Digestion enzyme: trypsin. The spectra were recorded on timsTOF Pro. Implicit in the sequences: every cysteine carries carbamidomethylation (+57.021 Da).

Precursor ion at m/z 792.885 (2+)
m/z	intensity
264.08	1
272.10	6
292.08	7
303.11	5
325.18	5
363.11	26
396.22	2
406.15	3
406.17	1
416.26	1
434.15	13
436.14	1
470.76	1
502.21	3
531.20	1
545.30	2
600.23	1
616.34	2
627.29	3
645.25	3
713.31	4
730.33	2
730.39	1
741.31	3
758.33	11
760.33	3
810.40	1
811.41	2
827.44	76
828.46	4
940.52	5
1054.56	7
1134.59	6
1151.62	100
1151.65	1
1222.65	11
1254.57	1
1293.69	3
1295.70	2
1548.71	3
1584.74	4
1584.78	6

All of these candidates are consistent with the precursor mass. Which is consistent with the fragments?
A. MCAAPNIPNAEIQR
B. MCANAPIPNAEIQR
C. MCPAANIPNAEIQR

Candidate A. Matched fragment ions of the b and y series: 17 for A, 13 for B and 13 for C.

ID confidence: 99%
Assigned peaks: y10 = 1151.62, y7 = 827.44, b3 = 363.11, b4 = 434.15, y11 = 1222.65, b7 = 758.33, b2 = 292.08, y9 = 1054.56, y10-NH3 = 1134.59, internal PNI = 325.18, internal CAA = 303.11, y8 = 940.52, b6 = 645.25, y12 = 1293.69, b7-NH3 = 741.31, a4 = 406.15, y4 = 545.30, a7 = 730.33, y5 = 616.34, internal APNI = 396.22, b5 = 531.20, y3 = 416.26, y6 = 730.39, a2 = 264.08, y7-NH3 = 810.40, y8++ = 470.76